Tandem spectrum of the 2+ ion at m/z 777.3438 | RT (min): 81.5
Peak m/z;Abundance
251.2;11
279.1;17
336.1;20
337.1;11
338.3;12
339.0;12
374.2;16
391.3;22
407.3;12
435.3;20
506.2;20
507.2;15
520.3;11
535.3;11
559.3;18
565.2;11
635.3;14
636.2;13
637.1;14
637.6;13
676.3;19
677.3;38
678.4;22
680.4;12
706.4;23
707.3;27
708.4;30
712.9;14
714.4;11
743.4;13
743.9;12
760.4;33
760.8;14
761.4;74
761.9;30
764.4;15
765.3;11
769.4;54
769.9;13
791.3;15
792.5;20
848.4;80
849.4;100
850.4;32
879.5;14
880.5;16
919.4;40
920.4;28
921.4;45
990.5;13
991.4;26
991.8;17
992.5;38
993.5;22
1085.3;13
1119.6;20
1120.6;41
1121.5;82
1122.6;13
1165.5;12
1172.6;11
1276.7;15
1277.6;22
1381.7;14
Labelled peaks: y3 +TDR = 391.3, y4 +D = 506.2, y6 +GL = 676.3, y7 +D = 791.3, y8 +G = 848.4, y9 +A = 919.4, y10 +A = 990.5, y11 +E = 1119.6, b2 +MF = 279.1, b3 +G = 336.1, b4 +V = 435.3, b6 +EA = 635.3, b7 +A = 706.4, y3-17 = 374.2, a2 = 251.2, a4 = 407.3, y9 iso1 = 920.4
Interpretation: MFGVEAAGDGLDTDR - firm
Chemical formula: C64H100N18O25S; Precursor mass error: -6.3 ppm; Bond coverage: 10 of 14; Protein: Tryptophan synthase (AB1Y20_005804, A0AB34J0V0); Protein positions: 551-565; Organism: Prymnesium parvum; Measured neutral mass: 1552.673 Da

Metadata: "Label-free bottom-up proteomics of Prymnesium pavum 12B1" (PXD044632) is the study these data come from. The sample derives from Prymnesium parvum. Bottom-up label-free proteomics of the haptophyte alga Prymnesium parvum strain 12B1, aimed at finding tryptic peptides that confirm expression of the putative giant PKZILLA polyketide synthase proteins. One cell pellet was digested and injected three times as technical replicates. The sample: strain: 12B1; material: lyophilized cell pellet; extract: tryptic peptides (urea/SDS lysate). Digestion enzyme: trypsin. Data were collected with CID fragmentation on Orbitrap Fusion. Fragment masses are of low resolution, good to about 0.5 m/z.